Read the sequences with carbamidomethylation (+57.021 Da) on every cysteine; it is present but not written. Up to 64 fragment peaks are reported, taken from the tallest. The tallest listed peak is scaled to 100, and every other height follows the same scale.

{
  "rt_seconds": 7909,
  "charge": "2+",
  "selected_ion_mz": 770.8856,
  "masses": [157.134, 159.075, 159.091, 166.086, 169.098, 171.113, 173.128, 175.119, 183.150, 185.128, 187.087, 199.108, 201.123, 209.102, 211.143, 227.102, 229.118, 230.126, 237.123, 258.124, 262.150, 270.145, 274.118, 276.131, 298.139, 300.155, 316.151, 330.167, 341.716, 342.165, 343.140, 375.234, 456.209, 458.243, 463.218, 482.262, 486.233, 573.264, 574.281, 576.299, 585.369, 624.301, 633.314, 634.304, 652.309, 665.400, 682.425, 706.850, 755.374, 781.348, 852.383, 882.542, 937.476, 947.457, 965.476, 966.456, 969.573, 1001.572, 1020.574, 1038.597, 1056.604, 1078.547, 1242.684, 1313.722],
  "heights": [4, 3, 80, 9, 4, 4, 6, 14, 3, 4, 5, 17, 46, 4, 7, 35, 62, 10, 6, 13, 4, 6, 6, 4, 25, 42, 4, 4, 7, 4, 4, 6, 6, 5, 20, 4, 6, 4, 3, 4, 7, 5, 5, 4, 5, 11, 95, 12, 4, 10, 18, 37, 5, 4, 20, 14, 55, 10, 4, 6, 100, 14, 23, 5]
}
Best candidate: HAGGESLEALLPEAF (probable, 90%)
Chemical formula: C69H105N17O23; Precursor error: -0.2 ppm; Intensity explained: 13%; Backbone bonds with an ion: 8 of 14; Protein: Protein translocase subunit SecA (secA, Q1LIN6); Residues: 54-68; Order taken from the database: H1-A2, G3-L7, P12-E13
Explained peaks:
463.22: y4
965.48: b10
852.38: b9
1078.55: b11
781.35: b8
166.09: y1
237.12: y2
652.31: b7
937.48: a10
947.46: b10-H2O
634.30: b7-H2O
209.10: b2
576.30: y5

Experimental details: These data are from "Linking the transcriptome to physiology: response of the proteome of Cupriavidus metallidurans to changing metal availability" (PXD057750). Sample species: Cupriavidus metallidurans CH34. The digesting enzyme was trypsin. MS2 spectra: HCD, acquired on Orbitrap Exploris 480.